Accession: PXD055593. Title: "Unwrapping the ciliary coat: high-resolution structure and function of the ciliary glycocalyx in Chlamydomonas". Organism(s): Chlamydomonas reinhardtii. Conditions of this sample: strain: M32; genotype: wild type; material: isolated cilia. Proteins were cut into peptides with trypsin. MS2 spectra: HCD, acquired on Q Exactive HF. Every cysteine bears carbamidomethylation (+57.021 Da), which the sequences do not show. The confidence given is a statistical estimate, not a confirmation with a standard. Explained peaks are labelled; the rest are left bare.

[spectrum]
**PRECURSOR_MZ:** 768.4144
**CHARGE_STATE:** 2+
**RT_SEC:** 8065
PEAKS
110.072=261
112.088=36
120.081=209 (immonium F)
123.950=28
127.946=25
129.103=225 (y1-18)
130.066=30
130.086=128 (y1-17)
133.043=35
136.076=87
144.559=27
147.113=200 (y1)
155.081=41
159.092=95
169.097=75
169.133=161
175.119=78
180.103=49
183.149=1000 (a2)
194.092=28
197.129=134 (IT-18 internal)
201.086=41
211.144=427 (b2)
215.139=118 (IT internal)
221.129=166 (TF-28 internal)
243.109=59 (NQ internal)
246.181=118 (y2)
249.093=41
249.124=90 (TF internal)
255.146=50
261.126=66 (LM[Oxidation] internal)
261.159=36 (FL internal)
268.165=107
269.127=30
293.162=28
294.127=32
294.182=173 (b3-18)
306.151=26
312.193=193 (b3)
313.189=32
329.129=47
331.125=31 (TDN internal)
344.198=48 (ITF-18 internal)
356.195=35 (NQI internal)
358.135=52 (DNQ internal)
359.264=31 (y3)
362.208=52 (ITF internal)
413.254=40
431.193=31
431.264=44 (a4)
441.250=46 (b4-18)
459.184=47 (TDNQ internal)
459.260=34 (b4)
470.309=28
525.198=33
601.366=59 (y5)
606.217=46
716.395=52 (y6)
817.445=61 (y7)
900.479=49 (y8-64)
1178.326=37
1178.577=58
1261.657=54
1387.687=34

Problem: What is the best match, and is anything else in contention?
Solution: PITFLM[Oxidation]TDNQIVK [99%]

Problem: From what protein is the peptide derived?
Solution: Dynein beta chain, flagellar outer arm (ODA4, Q39565), residues 2931 to 2943; the same sequence is also encoded elsewhere (other genes: 1).